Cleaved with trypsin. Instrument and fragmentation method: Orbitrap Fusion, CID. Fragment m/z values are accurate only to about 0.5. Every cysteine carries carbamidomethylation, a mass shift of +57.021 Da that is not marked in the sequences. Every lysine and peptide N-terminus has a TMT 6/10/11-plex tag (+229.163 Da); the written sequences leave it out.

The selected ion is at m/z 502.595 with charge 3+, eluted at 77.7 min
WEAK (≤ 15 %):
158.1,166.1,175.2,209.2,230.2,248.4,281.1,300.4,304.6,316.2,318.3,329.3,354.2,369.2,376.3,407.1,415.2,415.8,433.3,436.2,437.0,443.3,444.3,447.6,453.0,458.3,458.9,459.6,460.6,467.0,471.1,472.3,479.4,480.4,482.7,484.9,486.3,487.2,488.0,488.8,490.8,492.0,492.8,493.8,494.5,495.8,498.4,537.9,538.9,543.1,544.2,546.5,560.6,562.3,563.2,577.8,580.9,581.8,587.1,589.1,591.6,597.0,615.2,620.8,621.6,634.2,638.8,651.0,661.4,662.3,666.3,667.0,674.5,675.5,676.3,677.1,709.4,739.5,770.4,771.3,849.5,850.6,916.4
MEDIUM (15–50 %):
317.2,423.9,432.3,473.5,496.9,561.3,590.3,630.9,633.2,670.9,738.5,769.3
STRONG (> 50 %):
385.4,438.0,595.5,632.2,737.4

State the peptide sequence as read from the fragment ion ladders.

The precursor has m/z 502.595 and charge 3+, which gives a neutral mass of 1504.763 Da.

The y series is read from the C-terminus and starts from water plus a proton (19.018):
y 317.2: +298.2 = residues left unassigned
y 432.3: +115.1 = D
y 561.3: +129.0 = E
y 632.2: +70.9 = A
y 769.3: +137.1 = H
y 916.4: +147.1 = F
Beyond the last y ion, up to the whole peptide (MH+): 589.4 = residues left unassigned

b ladder from the N-terminus, baseline proton = 1.007:
b1 329.3: +328.3 = V with the terminal +229.16
b2 443.3: +114.0 = N
b3 590.3: +147.0 = F
b4 737.4: +147.1 = F

Combined: VNFFHAED<298.2>. These steps give only the mass of each gap.

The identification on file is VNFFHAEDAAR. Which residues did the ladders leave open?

The gap of 298.2 is AAR, calculated 298.175.
Whole peptide: calculated 1504.763 Da, measured 1504.763.

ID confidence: very high
Identified fragments: y3 = 317.2, b1 = 329.3, y7(2+) = 385.4, y4 = 432.3, y4 isotope = 433.3, b5(2+) = 438.0, b2 = 443.3, b2 isotope = 444.3, b6(2+) = 473.5, precursor-H2O(3+) = 496.9, b7(2+) = 537.9, y5 = 561.3, y5 isotope = 562.3, b3 = 590.3, b8(2+) = 595.5, b9(2+) = 630.9, y6 = 632.2, y6 isotope = 633.2, b10(2+) = 666.3, b4 = 737.4, b4 isotope = 738.5, y7 = 769.3, y7 isotope = 770.4, y8 = 916.4